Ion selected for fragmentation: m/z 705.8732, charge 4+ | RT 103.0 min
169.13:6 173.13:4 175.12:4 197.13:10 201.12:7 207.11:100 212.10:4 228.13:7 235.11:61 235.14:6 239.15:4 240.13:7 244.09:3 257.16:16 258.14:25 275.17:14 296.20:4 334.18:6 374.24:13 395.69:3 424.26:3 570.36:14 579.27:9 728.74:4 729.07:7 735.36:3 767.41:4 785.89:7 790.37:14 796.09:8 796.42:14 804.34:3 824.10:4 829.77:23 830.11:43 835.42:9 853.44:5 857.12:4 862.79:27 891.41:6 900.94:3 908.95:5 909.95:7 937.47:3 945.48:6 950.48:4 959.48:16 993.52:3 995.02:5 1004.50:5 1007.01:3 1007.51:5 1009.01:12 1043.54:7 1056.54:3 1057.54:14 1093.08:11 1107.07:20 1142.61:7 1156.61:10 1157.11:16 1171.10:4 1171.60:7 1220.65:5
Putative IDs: {"AYVTSDALRGEQMLRPDFTVPVVQK": 0.90}
PTMs: none
Chemical formula: C125H202N34O38S
Calculated monoisotopic mass: 2819.4640 Da
Precursor mass error: -0.1 ppm
From protein: Histidine--tRNA ligase (SPO0668, Q5LVN2)
Position in protein: 49-73
Measured neutral mass: 2819.464 Da
Interpreted peaks:
169.13 6 int VP-CO
173.13 4 int VT-CO
175.12 4 none
197.13 10 int VP
201.12 7 int VT
207.11 100 a2+
212.10 4 none
228.13 7 int VQ
235.11 61 b2+
235.14 6 none
239.15 4 none
240.13 7 none
244.09 3 none
257.16 16 y2-H2O+
258.14 25 y2-NH3+
275.17 14 y2+
296.20 4 int VPV
334.18 6 b3+
374.24 13 y3+
395.69 3 none
424.26 3 int PVVQ
570.36 14 y5+
579.27 9 none
728.74 4 y19+++
729.07 7 y19+++ iso1
735.36 3 none
767.41 4 none
785.89 7 none
790.37 14 none
796.09 8 y21+++
796.42 14 y21+++ iso1
804.34 3 none
824.10 4 none
829.77 23 y22+++
830.11 43 y22+++ iso1
835.42 9 none
853.44 5 none
857.12 4 none
862.79 27 y23+++
891.41 6 none
900.94 3 none
908.95 5 none
909.95 7 none
937.47 3 none
945.48 6 none
950.48 4 none
959.48 16 none
993.52 3 none
995.02 5 none
1004.50 5 none
1007.01 3 none
1007.51 5 none
1009.01 12 none
1043.54 7 none
1056.54 3 none
1057.54 14 none
1093.08 11 none
1107.07 20 none
1142.61 7 none
1156.61 10 none
1157.11 16 none
1171.10 4 none
1171.60 7 none
1220.65 5 none

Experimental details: Species listed for the study: Alteromonas macleodii and Ruegeria pomeroyi DSS-3. The sample: strain: DSS-3; material: cells; medium: glucose + acetate. Digestion protease: trypsin. Acquisition instrument: Orbitrap Fusion.